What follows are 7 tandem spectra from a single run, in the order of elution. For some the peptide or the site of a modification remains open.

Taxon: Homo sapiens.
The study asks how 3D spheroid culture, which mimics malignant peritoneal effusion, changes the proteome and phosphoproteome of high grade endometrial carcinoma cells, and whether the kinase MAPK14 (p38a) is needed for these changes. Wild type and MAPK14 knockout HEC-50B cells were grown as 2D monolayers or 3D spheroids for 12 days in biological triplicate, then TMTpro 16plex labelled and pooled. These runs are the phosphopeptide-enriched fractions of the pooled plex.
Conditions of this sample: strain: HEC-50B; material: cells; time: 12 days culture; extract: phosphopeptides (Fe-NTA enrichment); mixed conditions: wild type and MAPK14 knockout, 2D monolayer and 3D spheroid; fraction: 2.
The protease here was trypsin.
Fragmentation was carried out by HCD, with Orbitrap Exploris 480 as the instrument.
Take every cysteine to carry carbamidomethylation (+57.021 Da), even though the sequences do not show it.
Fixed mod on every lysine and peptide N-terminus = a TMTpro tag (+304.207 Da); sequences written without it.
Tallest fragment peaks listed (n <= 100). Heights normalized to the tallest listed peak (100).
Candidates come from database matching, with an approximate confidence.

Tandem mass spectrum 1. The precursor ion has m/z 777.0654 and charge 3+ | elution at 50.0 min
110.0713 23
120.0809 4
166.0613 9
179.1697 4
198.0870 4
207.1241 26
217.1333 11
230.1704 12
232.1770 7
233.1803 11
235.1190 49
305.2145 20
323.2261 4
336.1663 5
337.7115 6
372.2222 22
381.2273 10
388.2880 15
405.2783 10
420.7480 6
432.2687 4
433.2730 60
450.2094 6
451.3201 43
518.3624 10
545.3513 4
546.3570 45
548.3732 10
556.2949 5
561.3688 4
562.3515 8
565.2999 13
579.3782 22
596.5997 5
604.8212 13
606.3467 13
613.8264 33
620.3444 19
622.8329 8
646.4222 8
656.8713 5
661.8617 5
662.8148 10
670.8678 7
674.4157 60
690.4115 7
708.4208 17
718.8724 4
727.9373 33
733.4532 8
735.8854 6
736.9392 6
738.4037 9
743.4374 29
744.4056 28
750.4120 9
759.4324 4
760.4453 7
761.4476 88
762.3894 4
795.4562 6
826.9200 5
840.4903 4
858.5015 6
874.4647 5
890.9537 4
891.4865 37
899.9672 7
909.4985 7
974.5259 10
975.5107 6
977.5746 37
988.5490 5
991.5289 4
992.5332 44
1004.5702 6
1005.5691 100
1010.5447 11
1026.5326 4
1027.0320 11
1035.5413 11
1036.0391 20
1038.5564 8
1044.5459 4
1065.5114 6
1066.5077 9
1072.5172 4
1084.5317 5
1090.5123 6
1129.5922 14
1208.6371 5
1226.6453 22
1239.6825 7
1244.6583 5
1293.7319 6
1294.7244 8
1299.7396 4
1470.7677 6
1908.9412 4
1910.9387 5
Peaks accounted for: 451.32: y1 +K, 579.38: y2 +Q, 708.42: y3 +E, 795.46: y4 +S, 909.50: y5 +N, 1090.51: y6 +T(ph), 662.81: y8++ +PH, 433.27: b1 +Q, 546.36: b2 +I, 674.42: b3 +Q, 761.45: b4 +S, 858.50: b5 +P, 1005.57: b6 +F, 1239.68: b8 +PH, 620.34: b8++, 561.37: y2-H2O, 562.35: y2-NH3, 690.41: y3-H2O, 891.49: y5-H2O, 992.53: y6-H3PO4, 1129.59: y7-H3PO4, 565.30: y7-H3PO4++, 1226.65: y8-H3PO4, 613.83: y8-H3PO4++, 1470.77: y10-H3PO4, 735.89: y10-H3PO4++, 899.97: y13-H3PO4++, 743.44: b4-H2O, 840.49: b5-H2O, 988.55: b6-NH3, 661.86: b9-H3PO4++, 826.92: b12-H3PO4++, 890.95: b13-H3PO4++, 405.28: a1, 518.36: a2, 646.42: a3, 733.45: a4, 977.57: a6, 744.41: precursor-H3PO4+++, 207.12: int. PH-CO, 235.12: int. PH, 110.07: immonium H, 120.08: immonium F, 305.21: intact tag
Candidates:
#1 QIQSPFPHT(ph)NSEQK (80%)
#2 QIQSPFPHTNS(ph)EQK (15%)

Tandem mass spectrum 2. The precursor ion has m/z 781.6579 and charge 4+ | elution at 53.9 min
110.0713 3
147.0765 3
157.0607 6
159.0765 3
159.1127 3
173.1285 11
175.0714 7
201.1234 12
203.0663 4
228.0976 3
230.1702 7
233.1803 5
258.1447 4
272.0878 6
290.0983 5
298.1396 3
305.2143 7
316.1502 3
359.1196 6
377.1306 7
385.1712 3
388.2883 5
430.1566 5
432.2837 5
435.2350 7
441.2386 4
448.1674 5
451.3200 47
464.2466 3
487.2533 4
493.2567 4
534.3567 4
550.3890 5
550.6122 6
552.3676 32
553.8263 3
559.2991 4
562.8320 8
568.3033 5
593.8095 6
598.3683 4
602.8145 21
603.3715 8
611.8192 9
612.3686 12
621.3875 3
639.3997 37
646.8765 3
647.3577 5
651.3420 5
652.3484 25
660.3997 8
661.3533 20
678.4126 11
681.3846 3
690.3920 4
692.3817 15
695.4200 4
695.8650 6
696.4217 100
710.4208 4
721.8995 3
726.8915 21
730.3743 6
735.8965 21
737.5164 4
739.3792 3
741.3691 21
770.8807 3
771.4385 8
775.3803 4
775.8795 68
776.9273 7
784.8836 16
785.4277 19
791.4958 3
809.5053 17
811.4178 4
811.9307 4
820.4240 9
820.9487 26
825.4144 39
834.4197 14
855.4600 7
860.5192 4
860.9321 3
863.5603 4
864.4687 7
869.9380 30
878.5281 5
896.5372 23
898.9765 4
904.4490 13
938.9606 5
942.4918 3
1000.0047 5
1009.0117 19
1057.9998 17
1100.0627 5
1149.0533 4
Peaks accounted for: 451.32: y1 +K, 552.37: y2 +T, 639.40: y3 +S, 696.42: y4 +G, 809.51: y5 +L, 896.54: y6 +S, 562.83: y8++ +DI, 737.52: b1 +K, 568.30: b5++, 611.82: b6++ +S, 661.35: b7++ +V, 741.37: b8++ +C, 784.88: b9++ +S, 834.42: b10++ +V, 869.94: b11++ +A, 1058.00: b15++, 534.36: y2-H2O, 621.39: y3-H2O, 678.41: y4-H2O, 791.50: y5-H2O, 878.53: y6-H2O, 553.83: y8-H2O++, 942.49: y16-H2O++, 863.56: b3-H3PO4, 432.28: b3-H3PO4++, 559.30: b5-H2O++, 602.81: b6-H2O++, 612.37: b7-H3PO4++, 652.35: b7-H2O++, 692.38: b8-H3PO4++, 735.90: b9-H3PO4++, 775.88: b9-H2O++, 785.43: b10-H3PO4++, 825.41: b10-H2O++, 820.95: b11-H3PO4++, 860.93: b11-H2O++, 864.47: b12-H3PO4++, 904.45: b12-H2O++, 1009.01: b15-H3PO4++, 1149.05: b17-H2O++, 147.08: int. SS-CO, 157.06: int. SS-H2O, 159.08: int. AS, 173.13: int. IS-CO, 175.07: int. SS, 201.12: int. IS, 203.07: int. SD, 258.14: int. SVA, 272.09: int. SSD-H2O, 290.10: int. SSD, 298.14: int. SDI-H2O, 316.15: int. SDI, 377.13: int. SSSD, 305.21: intact tag
Candidates:
#1 KGS(ph)SSSVCSVASSSDISLGSTK (85%)
#2 KGSS(ph)SSVCSVASSSDISLGSTK (5%)
#3 KGSSS(ph)SVCSVASSSDISLGSTK (5%)
Modifications: phosphorylation on S3 | Molecular formula: C108[13C]21H223N28[15N]6O49PS

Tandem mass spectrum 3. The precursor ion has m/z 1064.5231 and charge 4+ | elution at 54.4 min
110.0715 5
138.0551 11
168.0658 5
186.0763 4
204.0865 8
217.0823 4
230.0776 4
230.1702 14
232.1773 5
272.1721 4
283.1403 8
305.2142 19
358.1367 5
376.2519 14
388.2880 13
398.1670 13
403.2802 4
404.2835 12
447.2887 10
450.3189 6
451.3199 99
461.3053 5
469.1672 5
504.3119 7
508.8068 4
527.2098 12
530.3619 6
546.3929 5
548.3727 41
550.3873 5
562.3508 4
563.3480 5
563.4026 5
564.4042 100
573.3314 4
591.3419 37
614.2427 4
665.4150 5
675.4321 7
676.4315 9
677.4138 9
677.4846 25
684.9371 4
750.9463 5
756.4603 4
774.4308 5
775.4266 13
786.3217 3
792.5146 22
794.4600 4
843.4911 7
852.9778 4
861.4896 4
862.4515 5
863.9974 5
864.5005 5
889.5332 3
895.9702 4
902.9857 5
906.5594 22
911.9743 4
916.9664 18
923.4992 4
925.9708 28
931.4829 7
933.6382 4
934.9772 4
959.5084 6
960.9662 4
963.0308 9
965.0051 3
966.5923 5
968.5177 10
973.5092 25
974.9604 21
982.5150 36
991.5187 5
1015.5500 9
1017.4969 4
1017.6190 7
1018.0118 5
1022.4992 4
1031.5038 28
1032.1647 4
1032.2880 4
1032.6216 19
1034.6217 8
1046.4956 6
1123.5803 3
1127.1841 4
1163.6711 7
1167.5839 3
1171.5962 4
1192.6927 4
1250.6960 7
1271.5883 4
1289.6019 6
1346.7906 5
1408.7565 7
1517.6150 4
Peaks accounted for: 451.32: y1 +K, 564.40: y2 +L, 677.48: y3 +I, 792.51: y4 +D, 906.56: y5 +N, 1034.62: y6 +Q, 1250.70: y8 +SE, 1408.76: y10 +GT, 376.25: b1 +A, 447.29: b2 +A, 504.31: b3 +G, 591.34: b4 +S, 775.43: b6 +PS, 862.45: b7 +S, 974.96: b13++, 1031.50: b14++ +L, 546.39: y2-H2O, 889.53: y5-NH3, 508.81: y6-H2O++, 573.33: b4-H2O, 931.48: b8-H3PO4, 1289.60: b11-H3PO4, 925.97: b13-H3PO4++, 982.52: b14-H3PO4++, 1022.50: b14-H2O++, 1123.58: b17-H3PO4++, 563.35: a4, 217.08: int. ES, 230.08: int. ND, 283.14: int. PGQ, 358.14: int. QND, 398.17: int. PGQD, 527.21: int. PGQDE, 562.35: int. EK, 614.24: int. PGQDES, 675.43: int. EKL, 305.21: intact tag
Candidates:
#1 AAGSPSSS(ph)DQDEKLPGQDESTAGTSEQNDILK (85%)
#2 AAGSPSS(ph)SDQDEKLPGQDESTAGTSEQNDILK (15%)
Modifications: phosphorylation on S8 | Molecular formula: C155[13C]21H288N41[15N]6O71P

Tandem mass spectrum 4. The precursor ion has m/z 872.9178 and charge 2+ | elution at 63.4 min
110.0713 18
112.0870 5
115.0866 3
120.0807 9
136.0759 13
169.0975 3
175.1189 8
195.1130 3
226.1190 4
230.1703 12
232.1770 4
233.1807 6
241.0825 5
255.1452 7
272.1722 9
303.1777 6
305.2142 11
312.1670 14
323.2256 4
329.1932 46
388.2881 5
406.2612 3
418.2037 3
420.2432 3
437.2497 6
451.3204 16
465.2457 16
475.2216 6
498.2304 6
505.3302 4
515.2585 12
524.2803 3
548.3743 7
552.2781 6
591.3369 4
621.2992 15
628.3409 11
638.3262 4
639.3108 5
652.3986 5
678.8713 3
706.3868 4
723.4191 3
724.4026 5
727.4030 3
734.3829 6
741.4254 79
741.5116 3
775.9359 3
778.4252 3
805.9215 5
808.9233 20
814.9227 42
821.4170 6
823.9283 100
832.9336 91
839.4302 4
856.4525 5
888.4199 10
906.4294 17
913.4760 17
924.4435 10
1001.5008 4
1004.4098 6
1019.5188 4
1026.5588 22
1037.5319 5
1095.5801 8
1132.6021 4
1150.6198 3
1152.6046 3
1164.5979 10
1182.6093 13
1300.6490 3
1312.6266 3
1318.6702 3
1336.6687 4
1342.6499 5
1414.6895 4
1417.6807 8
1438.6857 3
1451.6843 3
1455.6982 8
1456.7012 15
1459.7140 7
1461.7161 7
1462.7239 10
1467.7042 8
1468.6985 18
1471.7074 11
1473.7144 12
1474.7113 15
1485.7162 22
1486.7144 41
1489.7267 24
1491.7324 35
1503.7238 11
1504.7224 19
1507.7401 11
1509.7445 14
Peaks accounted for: 175.12: y1 +R, 272.17: y2 +P, 329.19: y3 +G, 515.26: y5 +GE, 628.34: y6 +L, 741.43: y7 +L, 856.45: y8 +D, 913.48: y9 +G, 1026.56: y10 +L, 465.25: b1 +C, 552.28: b2 +S, 1004.41: b6, 255.15: y2-NH3, 312.17: y3-NH3, 498.23: y5-NH3, 723.42: y7-H2O, 724.40: y7-NH3, 839.43: y8-NH3, 1095.58: y11-H3PO4, 1182.61: y12-H3PO4, 621.30: b3-H3PO4, 734.38: b4-H3PO4, 906.43: b6-H3PO4, 1019.52: b7-H3PO4, 1132.60: b8-H3PO4, 1318.67: b10-H3PO4, 437.25: a1, 524.28: a2, 823.93: precursor-H3PO4++, 112.09: immonium R-NH3, 305.21: intact tag
Candidates:
#1 CSS(ph)LGDLLGEGPR (99%)
Modifications: phosphorylation on S3 | Molecular formula: C63[13C]7H119N18[15N]2O27PS

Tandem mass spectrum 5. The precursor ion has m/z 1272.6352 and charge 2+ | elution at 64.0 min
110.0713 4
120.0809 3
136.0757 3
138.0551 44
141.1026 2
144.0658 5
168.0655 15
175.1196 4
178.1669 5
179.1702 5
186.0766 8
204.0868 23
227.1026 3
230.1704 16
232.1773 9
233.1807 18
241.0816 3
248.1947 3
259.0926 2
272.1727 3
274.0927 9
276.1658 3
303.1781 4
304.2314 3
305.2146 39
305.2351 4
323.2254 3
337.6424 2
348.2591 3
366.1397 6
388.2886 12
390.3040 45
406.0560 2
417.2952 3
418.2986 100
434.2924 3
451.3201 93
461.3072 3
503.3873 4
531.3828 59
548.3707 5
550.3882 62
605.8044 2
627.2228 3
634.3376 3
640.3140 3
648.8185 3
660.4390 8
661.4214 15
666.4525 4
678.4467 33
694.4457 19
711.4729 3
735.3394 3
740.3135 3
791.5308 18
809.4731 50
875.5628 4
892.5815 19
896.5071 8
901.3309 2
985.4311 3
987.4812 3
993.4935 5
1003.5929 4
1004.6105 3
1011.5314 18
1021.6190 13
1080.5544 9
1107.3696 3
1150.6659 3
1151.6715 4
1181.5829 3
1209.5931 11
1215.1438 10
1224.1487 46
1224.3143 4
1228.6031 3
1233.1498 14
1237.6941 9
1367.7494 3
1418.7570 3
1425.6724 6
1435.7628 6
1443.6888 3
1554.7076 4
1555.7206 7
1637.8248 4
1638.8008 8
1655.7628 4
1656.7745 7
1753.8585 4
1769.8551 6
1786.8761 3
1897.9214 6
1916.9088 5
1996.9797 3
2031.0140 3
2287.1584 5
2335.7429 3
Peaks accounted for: 451.32: y1 +K, 550.39: y2 +V, 678.45: y3 +Q, 791.53: y4 +L, 892.58: y5 +T, 1021.62: y6 +E, 1150.67: y7 +E, 1237.69: y8 +S, 418.30: b1 +I, 531.38: b2 +I, 694.45: b3 +Y, 809.47: b4 +D, 896.51: b5 +S, 1011.53: b6 +D, 434.29: y1-NH3, 660.44: y3-H2O, 661.42: y3-NH3, 1435.76: y10-H3PO4, 1637.82: y12-H3PO4, 1080.55: b7-H3PO4, 1209.59: b8-H3PO4, 1425.67: b10-H3PO4, 1554.71: b11-H3PO4, 1655.76: b12-H3PO4, 390.30: a1, 503.39: a2, 666.45: a3, 241.08: int. EE-H2O, 259.09: int. EE, 136.08: immonium Y, 305.21: intact tag, 1151.67: y7 isotope, 1555.72: b11-H3PO4 isotope, 1656.77: b12-H3PO4 isotope
Candidates:
#1 IIYDSDS(ph)ESEETLQVK (98%)
Modifications: phosphorylation on S7 | Molecular formula: C95[13C]14H177N20[15N]4O42P

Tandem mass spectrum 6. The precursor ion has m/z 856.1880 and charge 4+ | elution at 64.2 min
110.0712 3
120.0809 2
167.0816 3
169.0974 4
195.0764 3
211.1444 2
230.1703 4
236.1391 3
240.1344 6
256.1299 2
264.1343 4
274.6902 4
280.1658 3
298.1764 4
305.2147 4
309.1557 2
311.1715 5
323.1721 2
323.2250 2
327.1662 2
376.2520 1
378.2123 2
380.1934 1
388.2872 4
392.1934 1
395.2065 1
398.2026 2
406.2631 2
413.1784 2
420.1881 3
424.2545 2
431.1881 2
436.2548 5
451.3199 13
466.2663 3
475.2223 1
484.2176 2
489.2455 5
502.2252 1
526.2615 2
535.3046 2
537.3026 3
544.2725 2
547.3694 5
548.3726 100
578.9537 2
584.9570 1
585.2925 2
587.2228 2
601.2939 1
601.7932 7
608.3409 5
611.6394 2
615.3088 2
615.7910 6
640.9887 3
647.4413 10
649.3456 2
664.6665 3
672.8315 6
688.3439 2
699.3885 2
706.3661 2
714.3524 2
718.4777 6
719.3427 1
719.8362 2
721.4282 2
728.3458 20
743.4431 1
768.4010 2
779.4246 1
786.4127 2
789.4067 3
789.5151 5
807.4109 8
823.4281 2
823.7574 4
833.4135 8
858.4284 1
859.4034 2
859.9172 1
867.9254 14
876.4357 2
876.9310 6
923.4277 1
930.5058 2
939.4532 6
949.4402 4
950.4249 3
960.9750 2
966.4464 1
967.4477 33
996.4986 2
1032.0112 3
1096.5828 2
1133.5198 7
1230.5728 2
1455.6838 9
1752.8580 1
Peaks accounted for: 451.32: y1 +K, 548.37: y2 +P, 274.69: y2++, 647.44: y3 +V, 718.48: y4 +A, 789.52: y5 +A, 406.26: b1 +T, 535.30: b2 +E, 649.35: b3 +N, 706.37: b4 +G, 807.41: b5 +T, 967.45: b6 +C, 789.41: b5-H2O, 949.44: b6-H2O, 950.42: b6-NH3, 1133.52: b8-H3PO4, 1230.57: b9-H3PO4, 1455.68: b11-H3PO4, 1752.86: b14-H3PO4, 779.42: a5, 939.45: a6, 169.10: int. PA, 211.14: int. PL, 240.13: int. PAA, 256.13: int. SPA, 280.17: int. PLS-H2O, 298.18: int. PLS, 311.17: int. PAAA, 323.17: int. PPQ, 327.17: int. SPAA, 424.25: int. PAAAL, 436.25: int. PQPL, 466.27: int. PLSPA, 537.30: int. PLSPAA, 587.22: int. PS(ph)PPQ, 305.21: intact tag
Candidates:
#1 TENGTCPS(ph)PPQPLSPAAALGSGSAAAVPK (99%)
Modifications: phosphorylation on S8 | Molecular formula: C132[13C]14H240N35[15N]4O50PS

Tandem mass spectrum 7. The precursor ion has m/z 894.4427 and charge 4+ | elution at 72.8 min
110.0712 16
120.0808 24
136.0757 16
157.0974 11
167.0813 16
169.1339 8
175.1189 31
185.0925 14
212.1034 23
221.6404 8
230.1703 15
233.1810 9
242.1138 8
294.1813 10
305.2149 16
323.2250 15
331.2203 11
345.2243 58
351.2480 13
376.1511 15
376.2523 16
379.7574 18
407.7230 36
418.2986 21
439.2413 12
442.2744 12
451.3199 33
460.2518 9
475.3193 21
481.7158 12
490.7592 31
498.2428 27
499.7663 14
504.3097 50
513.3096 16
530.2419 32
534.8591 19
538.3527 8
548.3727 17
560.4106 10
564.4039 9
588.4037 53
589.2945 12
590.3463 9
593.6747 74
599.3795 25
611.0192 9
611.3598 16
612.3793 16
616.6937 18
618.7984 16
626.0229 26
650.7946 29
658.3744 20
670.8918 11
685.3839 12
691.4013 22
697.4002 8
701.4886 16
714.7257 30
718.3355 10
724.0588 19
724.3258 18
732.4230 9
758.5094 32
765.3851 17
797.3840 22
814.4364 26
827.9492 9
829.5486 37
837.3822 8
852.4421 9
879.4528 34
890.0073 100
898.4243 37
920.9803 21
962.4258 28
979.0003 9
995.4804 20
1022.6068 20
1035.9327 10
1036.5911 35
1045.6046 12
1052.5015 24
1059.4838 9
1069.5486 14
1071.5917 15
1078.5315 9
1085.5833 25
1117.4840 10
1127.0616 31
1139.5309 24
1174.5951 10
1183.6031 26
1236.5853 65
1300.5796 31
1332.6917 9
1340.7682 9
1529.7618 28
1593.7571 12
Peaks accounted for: 175.12: y1 +R, 685.38: y11++, 920.98: y15++, 442.27: b1 +H, 221.64: b1++, 513.31: b2 +A, 612.38: b3 +V, 814.44: b5 +SD, 407.72: b5++, 499.77: b7++ +PS, 1069.55: y18-H3PO4++, 1127.06: y19-H3PO4++, 1183.60: y20-H3PO4++, 490.76: b7-H2O++, 110.07: immonium H, 305.21: intact tag
Candidates:
#1 HAVSDPSILDS(ph)LDLNEDEREVLINNINR (85%)
Modifications: phosphorylation on S11 | Molecular formula: C142[13C]7H246N41[15N]2O56P